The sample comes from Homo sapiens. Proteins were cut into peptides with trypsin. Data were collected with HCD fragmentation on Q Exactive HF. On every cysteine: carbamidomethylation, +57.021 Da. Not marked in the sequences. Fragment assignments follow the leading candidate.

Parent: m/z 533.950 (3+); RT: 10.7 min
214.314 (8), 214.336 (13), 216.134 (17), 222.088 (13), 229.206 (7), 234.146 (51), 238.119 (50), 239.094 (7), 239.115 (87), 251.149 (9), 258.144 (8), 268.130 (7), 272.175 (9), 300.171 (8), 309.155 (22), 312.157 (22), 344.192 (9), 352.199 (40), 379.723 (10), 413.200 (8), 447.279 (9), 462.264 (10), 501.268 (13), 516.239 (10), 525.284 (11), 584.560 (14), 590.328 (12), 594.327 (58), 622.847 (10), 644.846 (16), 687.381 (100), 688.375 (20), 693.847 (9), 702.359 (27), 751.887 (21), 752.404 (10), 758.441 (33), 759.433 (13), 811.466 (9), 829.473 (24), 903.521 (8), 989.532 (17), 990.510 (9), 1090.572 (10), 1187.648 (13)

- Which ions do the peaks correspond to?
  312.157: b3, 344.192: y5++, 413.200: b4, 462.264: y3, 501.268: PTSSK internal, 590.328: y4, 594.327: y10++, 644.846: y11++, 687.381: y5, 693.847: y12-NH3++, 702.359: y12++, 751.887: y13++, 989.532: y8, 1090.572: y9, 1187.648: y10

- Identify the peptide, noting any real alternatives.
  {"PVDTPTSSKPQSK[Lactyl]R": "90%"}

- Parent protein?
  Proliferation marker protein Ki-67 (MKI67, P46013), residues 1500 to 1513.

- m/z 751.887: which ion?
  m/z 751.887 is y13++: the last 13 residues (VDTPTSSKPQSKR), charge 2+.

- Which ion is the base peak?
  It is y5 at m/z 687.381: the last 5 residues (PQSKR), charge 1+.

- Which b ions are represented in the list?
  b3 and b4.